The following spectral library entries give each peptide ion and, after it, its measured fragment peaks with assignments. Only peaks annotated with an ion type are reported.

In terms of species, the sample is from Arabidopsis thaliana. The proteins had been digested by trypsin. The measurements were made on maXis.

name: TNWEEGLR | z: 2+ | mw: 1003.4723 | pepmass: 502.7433
(271.175 10.2) [y2-NH3]; (316.111 10.5) [int EEG]; (316.126 9.7) [int WE]; (328.198 23.2) [y3-NH3]; (345.224 80.6) [y3]; (384.162 10.2) [b3-H2O]; (456.255 27.3) [y4-H2O]; (457.236 10.6) [y4-NH3]; (474.267 77.0) [y4]; (585.293 21.8) [y5-H2O];
(603.307 100.0) [y5]; (789.385 74.9) [y6]; (886.406 10.3) [y7-NH3]
Estimated confidence: confident, 99%